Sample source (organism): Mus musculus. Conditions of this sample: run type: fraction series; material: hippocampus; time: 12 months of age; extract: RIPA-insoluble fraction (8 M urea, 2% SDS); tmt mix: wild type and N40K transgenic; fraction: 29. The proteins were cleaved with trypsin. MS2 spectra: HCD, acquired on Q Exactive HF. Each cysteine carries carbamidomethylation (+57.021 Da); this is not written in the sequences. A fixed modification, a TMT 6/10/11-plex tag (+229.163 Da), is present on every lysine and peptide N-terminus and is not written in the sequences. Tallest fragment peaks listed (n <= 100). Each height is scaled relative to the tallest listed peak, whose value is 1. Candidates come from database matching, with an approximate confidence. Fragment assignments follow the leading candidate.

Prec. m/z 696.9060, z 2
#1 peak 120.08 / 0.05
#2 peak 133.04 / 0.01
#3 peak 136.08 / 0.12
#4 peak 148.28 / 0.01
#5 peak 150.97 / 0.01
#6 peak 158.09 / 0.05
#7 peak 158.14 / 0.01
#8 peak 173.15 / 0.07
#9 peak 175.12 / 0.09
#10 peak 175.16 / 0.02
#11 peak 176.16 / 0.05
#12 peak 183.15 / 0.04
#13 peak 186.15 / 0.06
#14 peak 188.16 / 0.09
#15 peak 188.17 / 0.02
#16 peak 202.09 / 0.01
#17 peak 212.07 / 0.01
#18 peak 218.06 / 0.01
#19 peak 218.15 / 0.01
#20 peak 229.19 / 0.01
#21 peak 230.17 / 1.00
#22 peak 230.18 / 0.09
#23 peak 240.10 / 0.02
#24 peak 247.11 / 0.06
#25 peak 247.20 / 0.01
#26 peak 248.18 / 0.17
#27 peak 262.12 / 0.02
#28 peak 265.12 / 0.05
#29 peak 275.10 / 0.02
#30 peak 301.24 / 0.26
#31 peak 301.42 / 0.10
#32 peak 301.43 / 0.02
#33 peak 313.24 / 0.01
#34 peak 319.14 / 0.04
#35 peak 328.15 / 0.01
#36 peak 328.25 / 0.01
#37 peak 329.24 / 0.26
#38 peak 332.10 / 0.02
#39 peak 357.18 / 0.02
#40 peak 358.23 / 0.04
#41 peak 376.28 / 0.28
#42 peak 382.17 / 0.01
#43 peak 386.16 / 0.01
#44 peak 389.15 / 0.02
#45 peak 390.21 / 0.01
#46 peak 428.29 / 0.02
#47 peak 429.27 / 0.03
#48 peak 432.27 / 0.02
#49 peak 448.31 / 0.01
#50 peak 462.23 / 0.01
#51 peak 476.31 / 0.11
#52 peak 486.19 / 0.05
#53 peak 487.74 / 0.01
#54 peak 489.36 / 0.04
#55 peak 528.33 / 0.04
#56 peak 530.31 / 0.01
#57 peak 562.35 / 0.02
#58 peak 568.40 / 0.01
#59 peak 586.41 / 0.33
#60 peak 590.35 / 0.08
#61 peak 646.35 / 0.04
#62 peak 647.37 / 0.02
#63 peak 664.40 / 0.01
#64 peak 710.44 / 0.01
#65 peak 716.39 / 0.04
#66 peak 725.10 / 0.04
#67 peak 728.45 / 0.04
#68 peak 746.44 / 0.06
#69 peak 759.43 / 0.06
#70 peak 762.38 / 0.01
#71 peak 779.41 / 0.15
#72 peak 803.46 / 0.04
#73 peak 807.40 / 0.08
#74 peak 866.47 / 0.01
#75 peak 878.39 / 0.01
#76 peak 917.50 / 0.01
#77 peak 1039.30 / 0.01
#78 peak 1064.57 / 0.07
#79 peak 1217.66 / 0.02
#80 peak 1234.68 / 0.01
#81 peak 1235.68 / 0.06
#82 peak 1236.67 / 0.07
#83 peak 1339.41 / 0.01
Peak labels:
376.28 → y1 +K
489.36 → y2 +L
586.41 → y3 +P
746.44 → y4 +C
803.46 → y5 +G
917.50 → y6 +N
1064.57 → y7 +F
329.24 → b1 +V
476.31 → b2 +F
590.35 → b3 +N
647.37 → b4 +G
807.40 → b5 +C
568.40 → y3-H2O
301.24 → a1
448.31 → a2
562.35 → a3
779.41 → a5
319.14 → internal-FNG
332.10 → internal-NGC
120.08 → imm F
133.04 → imm C(cam)
230.17 → whole tag
Candidates:
1. VFNGCPLK (99%)
PTMs: only the fixed ones | Elemental formula: C58[13C]8H107N13[15N]2O15S | Precursor mass error: -1.9 ppm | Backbone bonds with an ion: 7 of 7 | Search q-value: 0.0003 | From protein: Mitogen-activated protein kinase kinase kinase kinase 3 (Map4k3, Q99JP0) | Position in protein: 551-558 | Order not fixed by the main ion series: none